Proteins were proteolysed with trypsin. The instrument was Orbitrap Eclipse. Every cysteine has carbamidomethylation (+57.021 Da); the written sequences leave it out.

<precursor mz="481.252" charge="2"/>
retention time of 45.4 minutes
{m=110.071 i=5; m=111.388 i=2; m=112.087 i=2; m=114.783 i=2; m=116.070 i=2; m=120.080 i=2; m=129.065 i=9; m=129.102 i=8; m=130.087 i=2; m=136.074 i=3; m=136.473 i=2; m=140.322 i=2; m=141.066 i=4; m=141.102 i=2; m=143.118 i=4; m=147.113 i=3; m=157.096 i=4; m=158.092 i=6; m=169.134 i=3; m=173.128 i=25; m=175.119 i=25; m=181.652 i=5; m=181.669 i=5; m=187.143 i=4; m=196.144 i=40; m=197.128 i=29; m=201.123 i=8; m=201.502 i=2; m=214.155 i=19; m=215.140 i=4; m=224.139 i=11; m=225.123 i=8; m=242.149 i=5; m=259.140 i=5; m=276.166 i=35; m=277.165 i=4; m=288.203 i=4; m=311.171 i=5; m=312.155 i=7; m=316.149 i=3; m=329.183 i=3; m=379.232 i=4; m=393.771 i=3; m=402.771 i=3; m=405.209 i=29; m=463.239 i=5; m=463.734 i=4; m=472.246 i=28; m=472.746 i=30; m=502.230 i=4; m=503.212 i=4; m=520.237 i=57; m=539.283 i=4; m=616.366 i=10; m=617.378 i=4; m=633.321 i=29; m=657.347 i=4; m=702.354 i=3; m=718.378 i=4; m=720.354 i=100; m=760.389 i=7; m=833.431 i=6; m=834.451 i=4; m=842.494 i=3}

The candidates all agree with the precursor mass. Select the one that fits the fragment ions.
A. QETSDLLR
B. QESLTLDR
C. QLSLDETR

Answer: C
The counts of b and y ions that match are 3 for A, 2 for B and 9 for C.

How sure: 99%
Peak labels:
ion	m/z
R-NH3 immonium	112.087
y1-NH3	158.092
LS-CO internal	173.128
y1	175.119
LS internal	201.123
a2	214.155
b2-H2O	224.139
b2-NH3	225.123
b2	242.149
y2-NH3	259.140
y2	276.166
b3-H2O	311.171
b3-NH3	312.155
SLD internal	316.149
b3	329.183
y3	405.209
prec-H2O++	472.246
prec-H2O++ 13C	472.746
y4-H2O	502.230
y4-NH3	503.212
y4	520.237
b5-H2O	539.283
y5	633.321
y6	720.354
y7	833.431